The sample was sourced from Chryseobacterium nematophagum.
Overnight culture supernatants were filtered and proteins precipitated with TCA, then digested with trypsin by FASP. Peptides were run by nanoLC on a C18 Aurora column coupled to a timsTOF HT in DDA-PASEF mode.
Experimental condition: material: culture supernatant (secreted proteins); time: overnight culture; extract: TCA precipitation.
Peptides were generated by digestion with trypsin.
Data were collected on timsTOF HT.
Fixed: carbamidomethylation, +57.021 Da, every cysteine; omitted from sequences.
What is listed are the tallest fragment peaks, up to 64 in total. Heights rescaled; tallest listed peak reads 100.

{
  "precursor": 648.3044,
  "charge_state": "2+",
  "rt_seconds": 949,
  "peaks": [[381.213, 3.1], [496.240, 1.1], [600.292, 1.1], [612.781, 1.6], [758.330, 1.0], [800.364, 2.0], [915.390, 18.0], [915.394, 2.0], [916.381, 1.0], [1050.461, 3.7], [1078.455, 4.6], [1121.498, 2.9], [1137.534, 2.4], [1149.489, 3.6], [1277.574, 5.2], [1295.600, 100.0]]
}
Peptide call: ASGNNRAEDYAK (0.99)
Modifications: none
Intensity explained: 93%
Measured neutral mass: 1294.594 Da
Order not fixed by the main ion series: G3-E8
Labelled peaks: 1295.600 [prec] | 915.390 [b9] | 1078.455 [b10] | 1050.461 [a10] | 1149.489 [b11] | 381.213 [y3] | 1121.498 [a11] | 1137.534 [y10] | 800.364 [b8] | 612.781 [y11(2+)] | 496.240 [y4]